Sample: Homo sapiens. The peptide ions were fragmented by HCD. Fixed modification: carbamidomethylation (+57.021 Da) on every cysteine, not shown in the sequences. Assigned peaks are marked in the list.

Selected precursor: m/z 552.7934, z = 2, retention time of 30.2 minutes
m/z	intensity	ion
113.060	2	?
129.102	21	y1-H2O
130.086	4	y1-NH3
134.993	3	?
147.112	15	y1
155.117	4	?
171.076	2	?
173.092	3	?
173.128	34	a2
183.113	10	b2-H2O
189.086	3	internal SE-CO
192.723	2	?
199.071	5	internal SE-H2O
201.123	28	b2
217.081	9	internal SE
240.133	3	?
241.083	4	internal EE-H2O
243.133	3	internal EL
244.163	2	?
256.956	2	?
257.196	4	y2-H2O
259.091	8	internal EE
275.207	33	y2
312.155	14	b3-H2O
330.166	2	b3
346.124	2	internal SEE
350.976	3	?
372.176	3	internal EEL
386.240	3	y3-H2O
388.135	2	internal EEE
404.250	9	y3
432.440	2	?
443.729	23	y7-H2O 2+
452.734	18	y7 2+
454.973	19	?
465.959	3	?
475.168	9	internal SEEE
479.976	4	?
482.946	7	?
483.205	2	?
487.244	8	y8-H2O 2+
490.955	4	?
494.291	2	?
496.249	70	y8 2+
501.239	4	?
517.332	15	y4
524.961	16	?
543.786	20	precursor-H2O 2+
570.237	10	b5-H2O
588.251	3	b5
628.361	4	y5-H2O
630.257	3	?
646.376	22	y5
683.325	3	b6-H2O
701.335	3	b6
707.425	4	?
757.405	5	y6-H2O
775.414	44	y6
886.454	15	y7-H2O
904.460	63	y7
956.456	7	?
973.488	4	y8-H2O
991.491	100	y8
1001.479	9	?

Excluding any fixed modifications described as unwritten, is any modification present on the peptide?
No.

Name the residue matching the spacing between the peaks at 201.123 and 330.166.
Observed 129.043, residue mass 129.043, matched to glutamate (E).

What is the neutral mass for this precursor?
Result 1103.572 Da; calc: (m/z − 1.00728) × 2.

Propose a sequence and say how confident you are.
LSEEELEKK
Estimated confidence: 99%
Close rivals: none in contention

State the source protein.
Eukaryotic translation initiation factor 4 gamma 1 (EIF4G1, Q04637), residues 1237 to 1245.